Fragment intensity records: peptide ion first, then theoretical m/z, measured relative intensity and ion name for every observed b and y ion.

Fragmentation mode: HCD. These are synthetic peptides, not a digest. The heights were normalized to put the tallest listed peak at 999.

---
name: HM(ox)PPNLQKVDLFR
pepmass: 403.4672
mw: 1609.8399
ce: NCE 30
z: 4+
peakList:
- [143.054, 23, "b2(2+)"]
- [175.119, 398, "y1"]
- [285.102, 999, "b2"]
- [297.129, 33, "b5(2+)"]
- [322.187, 567, "y2"]
- [325.187, 34, "y5(2+)"]
- [340.206, 29, "y8(3+)"]
- [382.154, 394, "b3"]
- [389.235, 265, "y6(2+)"]
- [435.271, 656, "y3"]
- [453.264, 68, "y7(2+)"]
- [509.806, 157, "y8(2+)"]
- [550.298, 960, "y4"]
- [566.827, 126, "y9(2+)"]
- [588.795, 24, "b10(2+)"]
- [593.250, 228, "b5"]
- [649.367, 977, "y5"]
- [706.334, 32, "b6"]
- [777.462, 526, "y6"]
- [905.520, 70, "y7"]

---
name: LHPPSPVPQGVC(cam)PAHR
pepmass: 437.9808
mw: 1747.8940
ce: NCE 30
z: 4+
peakList:
- [175.119, 514, "y1"]
- [240.638, 62, "y4(2+)"]
- [251.150, 433, "b2"]
- [312.178, 250, "y2"]
- [315.174, 582, "b6(2+)"]
- [320.653, 55, "y5(2+)"]
- [341.171, 341, "y9(3+)"]
- [364.708, 40, "b7(2+)"]
- [383.215, 218, "y3"]
- [398.698, 67, "y7(2+)"]
- [462.727, 151, "y8(2+)"]
- [480.268, 787, "y4"]
- [511.253, 999, "y9(2+)"]
- [532.288, 840, "b5"]
- [609.314, 167, "y11(2+)"]
- [640.298, 383, "y5"]
- [728.409, 211, "b7"]
- [739.367, 74, "y6"]
- [796.388, 966, "y7"]
- [924.447, 73, "y8"]

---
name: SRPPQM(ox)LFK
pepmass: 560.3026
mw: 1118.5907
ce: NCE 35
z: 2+
peakList:
- [147.113, 999, "y1"]
- [244.140, 385, "b2"]
- [283.656, 145, "b5(2+)"]
- [294.181, 409, "y2"]
- [341.193, 61, "b3"]
- [357.174, 413, "b6(2+)"]
- [407.265, 63, "y3"]
- [413.716, 141, "b7(2+)"]
- [438.736, 108, "y7(2+)"]
- [487.250, 128, "b8(2+)"]
- [566.305, 181, "b5"]
- [713.340, 296, "b6"]
- [826.424, 253, "b7"]
- [876.465, 234, "y7"]
- [973.492, 177, "b8"]

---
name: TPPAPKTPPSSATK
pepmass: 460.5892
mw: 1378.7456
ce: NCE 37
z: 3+
peakList:
- [147.113, 95, "y1"]
- [199.108, 225, "b2"]
- [248.160, 102, "y2"]
- [295.661, 57, "y6(2+)"]
- [296.160, 37, "b3"]
- [296.676, 41, "b6(2+)"]
- [319.198, 46, "y3"]
- [344.187, 296, "y7(2+)"]
- [367.198, 55, "b4"]
- [406.230, 79, "y4"]
- [458.759, 35, "y9(2+)"]
- [493.262, 106, "y5"]
- [507.285, 141, "y10(2+)"]
- [542.803, 37, "y11(2+)"]
- [590.314, 543, "y6"]
- [591.330, 179, "y12(2+)"]
- [592.345, 48, "b6"]
- [639.856, 32, "y13(2+)"]
- [687.367, 999, "y7"]
- [788.415, 322, "y8"]
- [916.510, 66, "y9"]
- [1013.563, 114, "y10"]
- [1084.600, 19, "y11"]

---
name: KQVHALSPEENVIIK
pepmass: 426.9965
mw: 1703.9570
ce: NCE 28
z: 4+
peakList:
- [147.113, 450, "y1"]
- [187.144, 32, "y3(2+)"]
- [236.678, 32, "y4(2+)"]
- [247.148, 38, "b4(2+)"]
- [257.161, 11, "b2"]
- [260.197, 474, "y2"]
- [282.666, 61, "b5(2+)"]
- [293.700, 15, "y5(2+)"]
- [330.850, 6, "b9(3+)"]
- [339.208, 140, "b6(2+)"]
- [356.229, 39, "b3"]
- [358.221, 5, "y6(2+)"]
- [373.281, 554, "y3"]
- [373.865, 6, "b10(3+)"]
- [382.724, 999, "b7(2+)"]
- [411.879, 6, "b11(3+)"]
- [422.742, 105, "y7(2+)"]
- [431.251, 250, "b8(2+)"]
- [471.269, 8, "y8(2+)"]
- [472.349, 213, "y4"]
- [493.288, 101, "b4"]
- [495.772, 481, "b9(2+)"]
- [520.291, 7, "b14(3+)"]
- [526.295, 28, "y14(3+)"]
- [560.293, 256, "b10(2+)"]
- [564.325, 86, "b5"]
- [586.392, 209, "y5"]
- [617.315, 234, "b11(2+)"]
- [666.849, 34, "b12(2+)"]
- [677.409, 121, "b6"]
- [715.435, 128, "y6"]
- [764.441, 219, "b7"]
- [844.477, 11, "y7"]
- [990.537, 26, "b9"]
- [1119.579, 18, "b10"]

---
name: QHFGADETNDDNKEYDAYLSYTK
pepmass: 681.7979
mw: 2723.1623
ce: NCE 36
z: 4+
peakList:
- [147.113, 507, "y1"]
- [248.160, 689, "y2"]
- [266.125, 320, "b2"]
- [411.224, 360, "y3"]
- [413.193, 221, "b3"]
- [498.256, 999, "y4"]
- [541.252, 171, "b5"]
- [611.340, 696, "y5"]
- [656.279, 146, "b6"]
- [774.403, 442, "y6"]
- [785.321, 247, "b7"]
- [845.440, 227, "y7"]
- [960.467, 214, "y8"]
- [1123.531, 188, "y9"]
- [1252.573, 131, "y10"]

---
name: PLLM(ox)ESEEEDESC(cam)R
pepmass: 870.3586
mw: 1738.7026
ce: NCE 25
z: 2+
peakList:
- [175.119, 82, "y1"]
- [211.144, 857, "b2"]
- [324.228, 531, "b3"]
- [335.150, 81, "y2"]
- [422.182, 279, "y3"]
- [471.264, 452, "b4"]
- [551.224, 400, "y4"]
- [600.306, 407, "b5"]
- [666.251, 306, "y5"]
- [687.338, 140, "b6"]
- [708.748, 163, "y11(2+)"]
- [765.290, 705, "y12(2+)"]
- [795.294, 409, "y6"]
- [816.381, 124, "b7"]
- [821.832, 188, "y13(2+)"]
- [924.336, 439, "y7"]
- [945.423, 151, "b8"]
- [1053.379, 417, "y8"]
- [1074.466, 74, "b9"]
- [1140.411, 999, "y9"]
- [1189.493, 179, "b10"]
- [1269.454, 934, "y10"]
- [1318.536, 109, "b11"]
- [1416.489, 789, "y11"]
- [1529.573, 521, "y12"]
- [1642.657, 65, "y13"]

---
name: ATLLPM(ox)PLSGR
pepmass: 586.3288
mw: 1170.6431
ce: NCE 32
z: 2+
peakList:
- [173.092, 70, "b2"]
- [175.119, 13, "y1"]
- [232.140, 12, "y2"]
- [265.158, 9, "y5(2+)"]
- [286.176, 192, "b3"]
- [319.172, 20, "y3"]
- [338.676, 21, "y6(2+)"]
- [387.202, 540, "y7(2+)"]
- [399.260, 47, "b4"]
- [432.257, 4, "y4"]
- [443.744, 88, "y8(2+)"]
- [529.309, 275, "y5"]
- [676.345, 37, "y6"]
- [773.397, 999, "y7"]
- [886.482, 76, "y8"]
- [999.566, 38, "y9"]

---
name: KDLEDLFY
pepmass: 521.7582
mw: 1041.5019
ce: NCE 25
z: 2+
peakList:
- [182.081, 999, "y1"]
- [244.129, 13, "b2"]
- [329.150, 373, "y2"]
- [357.213, 24, "b3"]
- [357.687, 17, "b6(2+)"]
- [431.221, 26, "b7(2+)"]
- [442.234, 10, "y3"]
- [486.256, 47, "b4"]
- [557.261, 7, "y4"]
- [601.283, 68, "b5"]
- [714.367, 624, "b6"]
- [861.435, 886, "b7"]

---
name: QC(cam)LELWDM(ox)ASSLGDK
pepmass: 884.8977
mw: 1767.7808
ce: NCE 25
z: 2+
peakList:
- [147.113, 81, "y1"]
- [262.140, 48, "y2"]
- [289.096, 334, "b2"]
- [319.161, 301, "y3"]
- [402.181, 186, "b3"]
- [432.245, 111, "y4"]
- [519.277, 150, "y5"]
- [531.223, 236, "b4"]
- [563.248, 38, "y10(2+)"]
- [606.309, 210, "y6"]
- [619.790, 60, "y11(2+)"]
- [644.307, 181, "b5"]
- [677.346, 138, "y7"]
- [684.311, 49, "y12(2+)"]
- [740.853, 22, "y13(2+)"]
- [820.868, 67, "y14(2+)"]
- [824.382, 200, "y8"]
- [830.387, 100, "b6"]
- [939.409, 884, "y9"]
- [945.413, 50, "b7"]
- [1092.449, 16, "b8"]
- [1125.488, 999, "y10"]
- [1163.486, 41, "b9"]
- [1238.572, 586, "y11"]
- [1367.615, 250, "y12"]
- [1480.699, 140, "y13"]